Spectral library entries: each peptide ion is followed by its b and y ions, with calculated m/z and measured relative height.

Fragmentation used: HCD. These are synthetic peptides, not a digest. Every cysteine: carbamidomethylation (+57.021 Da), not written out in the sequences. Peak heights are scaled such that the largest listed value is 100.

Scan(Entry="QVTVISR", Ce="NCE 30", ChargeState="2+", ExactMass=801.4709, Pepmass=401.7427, peaks={175.119: (12, "y1+"), 228.134: (5, "b2+"), 237.655: (1, "y4++"), 262.151: (21, "y2+"), 329.182: (1, "b3+"), 375.235: (64, "y3+"), 474.303: (26, "y4+"), 575.351: (100, "y5+"), 674.420: (7, "y6+")})

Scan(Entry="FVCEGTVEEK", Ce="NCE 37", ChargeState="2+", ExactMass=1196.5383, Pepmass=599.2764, peaks={147.113: (38, "y1+"), 247.144: (51, "b2+"), 276.155: (66, "y2+"), 405.198: (59, "y3+"), 407.175: (14, "b3+"), 476.208: (11, "y8++"), 504.266: (50, "y4+"), 605.314: (19, "y5+"), 662.336: (100, "y6+"), 791.378: (44, "y7+"), 951.409: (84, "y8+"), 1050.477: (8, "y9+")})

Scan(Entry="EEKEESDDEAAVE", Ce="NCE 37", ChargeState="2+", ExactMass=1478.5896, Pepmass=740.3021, peaks={148.060: (100, "y1+"), 247.129: (94, "y2+"), 259.092: (15, "b2+"), 318.166: (3, "y3+"), 387.187: (10, "b3+"), 481.683: (6, "b8++"), 516.230: (18, "b4+"), 546.204: (13, "b9++"), 581.723: (3, "b10++"), 645.273: (12, "b5+"), 732.305: (4, "b6+"), 847.332: (8, "b7+"), 962.359: (23, "b8+"), 1091.401: (15, "b9+"), 1162.438: (8, "b10+"), 1233.475: (8, "b11+")})

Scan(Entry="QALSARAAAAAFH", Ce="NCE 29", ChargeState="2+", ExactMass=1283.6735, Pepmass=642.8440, peaks={156.077: (100, "y1+"), 200.103: (5, "b2+"), 303.145: (23, "y2+"), 313.187: (3, "b3+"), 374.182: (7, "y3+"), 420.738: (2, "b9++"), 445.219: (4, "y4+"), 456.257: (6, "b10++"), 491.775: (5, "b11++"), 516.257: (3, "y5+"), 543.296: (2, "y11++"), 578.815: (2, "y12++"), 627.357: (1, "b6+"), 658.331: (1, "y7+"), 769.432: (2, "b8+"), 840.469: (3, "b9+"), 911.506: (6, "b10+"), 972.501: (3, "y10+"), 982.543: (20, "b11+"), 1085.585: (4, "y11+"), 1129.611: (40, "b12+")})